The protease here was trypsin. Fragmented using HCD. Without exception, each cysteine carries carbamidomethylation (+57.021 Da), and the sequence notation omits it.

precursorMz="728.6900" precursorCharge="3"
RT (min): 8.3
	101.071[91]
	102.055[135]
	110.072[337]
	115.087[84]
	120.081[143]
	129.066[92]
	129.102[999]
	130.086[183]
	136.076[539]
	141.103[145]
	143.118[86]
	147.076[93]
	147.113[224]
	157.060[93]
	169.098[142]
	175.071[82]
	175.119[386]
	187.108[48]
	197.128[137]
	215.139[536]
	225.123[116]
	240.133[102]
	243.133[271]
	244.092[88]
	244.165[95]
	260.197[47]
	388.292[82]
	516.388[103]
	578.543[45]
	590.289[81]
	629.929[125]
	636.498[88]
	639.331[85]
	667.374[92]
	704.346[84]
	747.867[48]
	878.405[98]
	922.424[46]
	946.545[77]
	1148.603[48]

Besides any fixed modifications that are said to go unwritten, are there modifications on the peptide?
Modifications to report: none.

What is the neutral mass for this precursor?
Applying (m/z − 1.00728) × 3 yields 2183.048 Da.

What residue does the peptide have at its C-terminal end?
That is lysine (K).

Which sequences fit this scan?
ELVSSSSSGSDSDSEVDKKLK
Match confidence: 0.99

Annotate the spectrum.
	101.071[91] unknown
	102.055[135] a1
	110.072[337] unknown
	115.087[84] unknown
	120.081[143] unknown
	129.066[92] unknown
	129.102[999] y1-H2O
	130.086[183] y1-NH3
	136.076[539] unknown
	141.103[145] unknown
	143.118[86] unknown
	147.076[93] unknown
	147.113[224] y1
	157.060[93] unknown
	169.098[142] unknown
	175.071[82] unknown
	175.119[386] unknown
	187.108[48] unknown
	197.128[137] unknown
	215.139[536] a2
	225.123[116] b2-H2O
	240.133[102] unknown
	243.133[271] b2
	244.092[88] unknown
	244.165[95] unknown
	260.197[47] y2
	388.292[82] y3
	516.388[103] y4
	578.543[45] unknown
	590.289[81] unknown
	629.929[125] unknown
	636.498[88] unknown
	639.331[85] unknown
	667.374[92] unknown
	704.346[84] y13 2+
	747.867[48] y14 2+
	878.405[98] y17 2+
	922.424[46] unknown
	946.545[77] y8
	1148.603[48] y10

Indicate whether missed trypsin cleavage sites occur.
The number of missed sites is 2: after K18 and K19.

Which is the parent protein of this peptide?
Activated RNA polymerase II transcriptional coactivator p15 (SUB1, P53999), residues 6 to 26.

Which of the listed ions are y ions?
y1, y2, y3, y4, y8, y10, y13, y14 and y17.